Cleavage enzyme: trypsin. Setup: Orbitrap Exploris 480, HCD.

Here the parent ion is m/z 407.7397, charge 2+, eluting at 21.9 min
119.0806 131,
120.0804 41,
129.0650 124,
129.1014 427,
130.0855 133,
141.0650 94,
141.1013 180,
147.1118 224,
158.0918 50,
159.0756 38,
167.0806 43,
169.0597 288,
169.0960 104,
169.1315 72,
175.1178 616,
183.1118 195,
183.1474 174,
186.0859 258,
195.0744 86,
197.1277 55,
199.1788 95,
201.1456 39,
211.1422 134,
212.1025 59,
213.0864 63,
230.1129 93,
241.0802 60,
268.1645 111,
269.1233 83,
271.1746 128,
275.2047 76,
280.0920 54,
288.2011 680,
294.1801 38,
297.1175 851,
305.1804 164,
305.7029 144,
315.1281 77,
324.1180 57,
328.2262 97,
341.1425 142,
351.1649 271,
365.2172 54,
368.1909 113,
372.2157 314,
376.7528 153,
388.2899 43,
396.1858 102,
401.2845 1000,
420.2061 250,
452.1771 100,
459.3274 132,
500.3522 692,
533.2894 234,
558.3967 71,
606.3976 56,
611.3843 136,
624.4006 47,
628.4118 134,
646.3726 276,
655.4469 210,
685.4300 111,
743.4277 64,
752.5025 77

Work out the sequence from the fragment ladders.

At charge 2+, a precursor m/z of 407.7397 gives a neutral mass of 813.465 Da.

y series, read from the C-terminus, starting from water plus a proton (19.018):
y1 175.1178: +156.1000 = R
y2 288.2011: +113.0833 = L/I
y3 401.2845: +113.0834 = L/I
y4 500.3522: +99.0677 = V
y5 628.4118: +128.0596 = Q
y6 685.4300: +57.0182 = G
MH+ minus the last y ion: 129.04 = E

Result: EGQVIIR, 813.471 Da (calculated). The steps do not tell L from I, so the letters chosen there are not shown by the ladders.

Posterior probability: 99%
Labelled peaks: 158.0918 = y1-NH3 | 159.0756 = a2 | 169.0597 = b2-H2O | 175.1178 = y1 | 186.0859 = GQ internal | 271.1746 = y2-NH3 | 288.2011 = y2 | 297.1175 = b3-H2O | 315.1281 = b3 | 396.1858 = b4-H2O | 401.2845 = y3 | 500.3522 = y4 | 611.3843 = y5-NH3 | 628.4118 = y5 | 685.4300 = y6